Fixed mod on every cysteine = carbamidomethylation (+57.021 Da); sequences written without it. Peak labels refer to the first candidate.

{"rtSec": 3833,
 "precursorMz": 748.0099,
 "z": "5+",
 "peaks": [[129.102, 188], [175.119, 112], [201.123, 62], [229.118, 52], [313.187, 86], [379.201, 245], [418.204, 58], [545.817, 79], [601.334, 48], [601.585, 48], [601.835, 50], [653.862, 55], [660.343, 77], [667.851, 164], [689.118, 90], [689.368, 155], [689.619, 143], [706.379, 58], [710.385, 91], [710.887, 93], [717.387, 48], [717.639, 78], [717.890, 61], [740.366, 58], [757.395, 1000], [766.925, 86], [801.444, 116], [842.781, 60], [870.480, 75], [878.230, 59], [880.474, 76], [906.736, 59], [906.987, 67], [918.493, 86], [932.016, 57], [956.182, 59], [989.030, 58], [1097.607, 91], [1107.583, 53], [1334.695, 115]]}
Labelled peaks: 175.119 -> y1 +R; 418.204 -> y3 +QD; 660.343 -> y5 +NK; 757.395 -> y6 +P; 379.201 -> y6^2; 870.480 -> y7 +I; 1097.607 -> y9 +NL; 989.030 -> y17^2; 801.444 -> y21^3; 229.118 -> b2 +LD; 1334.695 -> b11; 667.851 -> b11^2; 842.781 -> b22^3; 956.182 -> b25^3 +INL; 740.366 -> y6-NH3; 601.334 -> b10-H2O^2; 201.123 -> a2; 313.187 -> PSK internal; 601.835 -> b10-H2O^2 iso1
Assignment: LDKIRYESLTDPSKLDSGKELHINLIPNKQDR (high, 90%)
PTMs: none
Formula: C163H271N47O53
Precursor error: +4.7 ppm
Bond coverage: 10 of 31
Residues whose order the peaks leave open: L1-D2, K3-D11, P12-L15, D16-H22, N24-L25, N28-K29, Q30-D31

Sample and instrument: Species: Homo sapiens. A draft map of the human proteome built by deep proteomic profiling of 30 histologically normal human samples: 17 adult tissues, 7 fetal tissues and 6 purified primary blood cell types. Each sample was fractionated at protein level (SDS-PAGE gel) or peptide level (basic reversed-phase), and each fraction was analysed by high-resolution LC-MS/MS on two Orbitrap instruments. Experimental condition: clinical group: histologically normal; time: fetal; material: liver; extract: basic reversed-phase peptide fractionation; method: basic reversed-phase fractionation, LTQ Orbitrap Elite; fraction: 25. The data were collected using HCD fragmentation.